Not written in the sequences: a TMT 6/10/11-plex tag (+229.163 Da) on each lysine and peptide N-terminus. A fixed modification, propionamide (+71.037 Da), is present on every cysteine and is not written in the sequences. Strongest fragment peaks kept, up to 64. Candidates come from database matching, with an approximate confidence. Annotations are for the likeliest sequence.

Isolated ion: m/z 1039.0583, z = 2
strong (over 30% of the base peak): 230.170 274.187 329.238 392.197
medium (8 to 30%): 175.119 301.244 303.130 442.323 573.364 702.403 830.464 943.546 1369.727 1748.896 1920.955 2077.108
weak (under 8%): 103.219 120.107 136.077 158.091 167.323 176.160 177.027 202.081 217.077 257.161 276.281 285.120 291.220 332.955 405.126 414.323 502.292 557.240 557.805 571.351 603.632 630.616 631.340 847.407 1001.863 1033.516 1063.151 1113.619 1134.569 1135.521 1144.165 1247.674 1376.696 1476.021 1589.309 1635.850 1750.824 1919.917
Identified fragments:
* 175.119 = y1 +R
* 274.187 = y2 +V
* 502.292 = y4 +LD
* 631.340 = y5 +E
* 847.407 = y7 +SE
* 1033.516 = y9 +SV
* 1134.569 = y10 +T
* 329.238 = b1 +V
* 442.323 = b2 +L
* 573.364 = b3 +M
* 702.403 = b4 +E
* 830.464 = b5 +Q
* 943.546 = b6 +L
* 158.091 = y1-NH3
* 257.161 = y2-NH3
* 1113.619 = b8-H2O
* 301.244 = a1
* 414.323 = a2
* 2077.108 = precursor
* 230.170 = tag ion
Proposed peptide: VLMEQLTSVSEELDVR
Confidence: secure, 99%
Elemental formula: C86[13C]4H154N21[15N]O31S | Error: +2.2 ppm | Matched intensity: 65% | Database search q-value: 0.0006 | Observed mass: 2076.102 Da

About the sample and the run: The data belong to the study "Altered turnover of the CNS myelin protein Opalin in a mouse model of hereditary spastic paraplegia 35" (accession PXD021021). Sample from Mus musculus. Conditions of this sample: material: brain myelin; mixed conditions: wild type and FA2H knockout at 6, 13 and 17 months. Peptides were generated by digestion with trypsin. What were the spectra measured on? LTQ Orbitrap Velos. Note that fragments of known charge are reported as if singly charged.